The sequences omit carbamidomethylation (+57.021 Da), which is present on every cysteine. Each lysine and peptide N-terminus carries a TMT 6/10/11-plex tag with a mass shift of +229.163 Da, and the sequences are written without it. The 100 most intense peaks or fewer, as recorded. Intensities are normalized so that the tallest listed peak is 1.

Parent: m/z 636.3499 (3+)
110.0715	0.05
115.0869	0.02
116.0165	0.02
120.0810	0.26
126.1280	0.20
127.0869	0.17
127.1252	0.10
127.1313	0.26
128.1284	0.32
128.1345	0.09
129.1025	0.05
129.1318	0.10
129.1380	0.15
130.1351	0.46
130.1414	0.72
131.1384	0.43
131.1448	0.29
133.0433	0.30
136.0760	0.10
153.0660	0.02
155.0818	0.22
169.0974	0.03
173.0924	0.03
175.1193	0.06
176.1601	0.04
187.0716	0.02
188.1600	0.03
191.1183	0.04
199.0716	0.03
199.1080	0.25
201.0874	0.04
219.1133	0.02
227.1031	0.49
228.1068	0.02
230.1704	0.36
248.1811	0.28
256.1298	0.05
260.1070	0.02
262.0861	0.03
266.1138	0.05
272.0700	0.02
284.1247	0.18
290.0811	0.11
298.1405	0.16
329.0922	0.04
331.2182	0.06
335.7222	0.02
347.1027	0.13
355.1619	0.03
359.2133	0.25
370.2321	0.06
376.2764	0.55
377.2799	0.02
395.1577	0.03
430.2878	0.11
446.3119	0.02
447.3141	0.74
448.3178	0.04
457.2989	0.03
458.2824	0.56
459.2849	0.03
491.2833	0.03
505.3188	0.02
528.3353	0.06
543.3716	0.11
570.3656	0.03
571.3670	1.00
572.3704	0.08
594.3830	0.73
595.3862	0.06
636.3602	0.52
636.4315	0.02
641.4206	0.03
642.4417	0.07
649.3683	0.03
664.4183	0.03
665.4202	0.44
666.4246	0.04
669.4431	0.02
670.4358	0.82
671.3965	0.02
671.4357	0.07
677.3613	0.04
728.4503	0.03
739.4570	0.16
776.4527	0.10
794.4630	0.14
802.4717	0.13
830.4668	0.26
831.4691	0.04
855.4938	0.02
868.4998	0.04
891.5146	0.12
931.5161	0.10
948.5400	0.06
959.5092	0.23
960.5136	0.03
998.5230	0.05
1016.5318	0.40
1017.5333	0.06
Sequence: EVLVCEGPEAFAK
Match confidence: 99%
Modifications: only the fixed ones; Formula: C80[13C]8H141N17[15N]2O25S; Mass error: +0.2 ppm; Matched intensity: 87%; Neutral mass: 1906.028 Da
Interpreted peaks:
  120.0810 imm(F)
  126.1280 reporter ion
  127.0869 int GP-CO
  127.1252 reporter ion
  127.1313 reporter ion
  128.1284 reporter ion
  128.1345 reporter ion
  129.1318 reporter ion
  129.1380 reporter ion
  130.1351 reporter ion
  130.1414 reporter ion
  131.1384 reporter ion
  131.1448 reporter ion
  133.0433 imm(C(cam))
  155.0818 int GP
  173.0924 int EA-CO
  187.0716 int EG
  191.1183 int AF-CO
  199.1080 int PE-CO
  201.0874 int EA
  219.1133 int AF
  227.1031 int PE
  228.1068 int PE isotope
  230.1704 intact tag
  260.1070 int VC
  262.0861 int CE-CO
  266.1138 int EGP-H2O
  272.0700 int CE-H2O
  284.1247 int EGP
  290.0811 int CE
  298.1405 int PEA
  329.0922 int CEG-H2O
  331.2182 a1
  347.1027 int CEG
  355.1619 int GPEA
  359.2133 b1
  376.2764 y1
  377.2799 y1 isotope
  430.2878 a2
  447.3141 y2
  448.3178 y2 isotope
  458.2824 b2
  459.2849 b2 isotope
  543.3716 a3
  571.3670 b3
  572.3704 b3 isotope
  594.3830 y3
  595.3862 y3 isotope
  642.4417 a4
  665.4202 y4
  666.4246 y4 isotope
  670.4358 b4
  671.4357 b4 isotope
  776.4527 y5-H2O
  794.4630 y5
  802.4717 a5
  830.4668 b5
  831.4691 b5 isotope
  891.5146 y6
  931.5161 y7-NH3
  948.5400 y7
  959.5092 b6
  960.5136 b6 isotope
  998.5230 b7-H2O
  1016.5318 b7
  1017.5333 b7 isotope

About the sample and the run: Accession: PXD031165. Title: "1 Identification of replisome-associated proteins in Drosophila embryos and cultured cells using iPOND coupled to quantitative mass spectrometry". Organism of origin: Drosophila melanogaster. The sample: extract: iPOND streptavidin pull-down of EdU-labelled nascent chromatin; multiplexed conditions: EdU pulse and thymidine chase replicates. Proteins were digested with trypsin. The fragments were produced by HCD.